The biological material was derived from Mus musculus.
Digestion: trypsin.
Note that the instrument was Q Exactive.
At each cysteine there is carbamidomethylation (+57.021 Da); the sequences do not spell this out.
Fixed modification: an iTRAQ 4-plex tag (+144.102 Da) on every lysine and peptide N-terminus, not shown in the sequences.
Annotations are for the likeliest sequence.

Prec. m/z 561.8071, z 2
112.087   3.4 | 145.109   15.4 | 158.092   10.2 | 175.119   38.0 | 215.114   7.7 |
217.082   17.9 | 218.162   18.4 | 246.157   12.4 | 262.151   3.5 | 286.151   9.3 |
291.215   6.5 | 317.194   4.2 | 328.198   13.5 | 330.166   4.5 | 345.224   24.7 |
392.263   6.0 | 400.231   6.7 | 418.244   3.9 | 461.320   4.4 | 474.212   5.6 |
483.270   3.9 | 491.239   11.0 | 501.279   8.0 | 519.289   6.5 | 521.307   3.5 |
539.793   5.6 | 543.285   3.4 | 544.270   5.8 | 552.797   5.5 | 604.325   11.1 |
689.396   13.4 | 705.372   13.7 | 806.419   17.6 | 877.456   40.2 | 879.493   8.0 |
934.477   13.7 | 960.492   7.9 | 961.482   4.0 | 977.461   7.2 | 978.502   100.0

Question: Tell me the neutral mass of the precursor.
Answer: 1121.600 Da, i.e. (m/z − 1.00728) × 2.

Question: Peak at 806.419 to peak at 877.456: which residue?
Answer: gap=71.037; residue=alanine (A); residue mass=71.037

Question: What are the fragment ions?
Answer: Imm-R-17 (112.087); intact tag (145.109); y1-17 (158.092); y1 (175.119); a1 (218.162); b1 (246.157); y2-17 (286.151); b2 (317.194); b3-18 (400.231); b3 (418.244); y4-17 (474.212); y4 (491.239); b4-18 (501.279); b4 (519.289); parent-18(2+) (552.797); y5 (604.325); b6 (689.396); y6 (705.372); y7 (806.419); y8 (877.456)

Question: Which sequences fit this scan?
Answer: TATTIGMQR (very high)

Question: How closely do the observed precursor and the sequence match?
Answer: By calculation the m/z is 561.8065, which means an error of +1.0 ppm.